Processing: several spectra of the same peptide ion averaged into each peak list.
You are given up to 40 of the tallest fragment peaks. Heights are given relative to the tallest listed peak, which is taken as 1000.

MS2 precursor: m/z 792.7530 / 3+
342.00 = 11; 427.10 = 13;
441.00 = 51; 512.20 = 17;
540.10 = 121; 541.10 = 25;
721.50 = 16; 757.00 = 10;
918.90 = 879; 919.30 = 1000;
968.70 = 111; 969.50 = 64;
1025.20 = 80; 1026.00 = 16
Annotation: 919.30 is y17++ | 540.10 is b5+ | 968.70 is y18++ | 1025.20 is y19++ | 441.00 is b4+ | 541.10 is b5+ M+1
Rank 1: VDILVPDLPESVADATVATWHK (60%)

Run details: Sample organism: Escherichia coli. The method of fragmentation was CID. MS2 resolution: low (0.5 m/z tolerance).